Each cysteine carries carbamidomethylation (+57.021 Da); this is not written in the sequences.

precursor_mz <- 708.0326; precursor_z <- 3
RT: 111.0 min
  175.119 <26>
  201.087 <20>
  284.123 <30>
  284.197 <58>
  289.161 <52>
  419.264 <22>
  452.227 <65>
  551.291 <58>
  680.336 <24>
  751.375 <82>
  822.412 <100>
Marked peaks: 175.119 = y1, 289.161 = y3, 452.227 = y4, 551.291 = y5, 680.336 = y6, 751.375 = y7, 822.412 = y8, 284.197 = b3, 201.087 = int(AE), 284.123 = int(PAD)
Candidate: LGLYPADLAEGSIAAEVYGGR [0.90]
Calculated monoisotopic mass: 2121.0742 Da; Precursor mass error: +0.8 ppm; Share of listed intensity explained: 96%; Bond coverage: 8 of 20; Measured neutral mass: 2121.076 Da; Order not shown by the fragments: L1-L3, Y4-I13

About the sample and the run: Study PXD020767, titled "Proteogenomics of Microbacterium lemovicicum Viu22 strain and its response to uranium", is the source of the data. Material from Microbacterium sp. LEw-1055 was analysed. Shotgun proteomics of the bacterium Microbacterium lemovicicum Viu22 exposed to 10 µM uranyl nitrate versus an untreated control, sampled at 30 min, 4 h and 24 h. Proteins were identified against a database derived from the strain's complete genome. Recorded for this sample: strain: Viu22. Enzyme: trypsin. Instrument of acquisition: Q Exactive HF.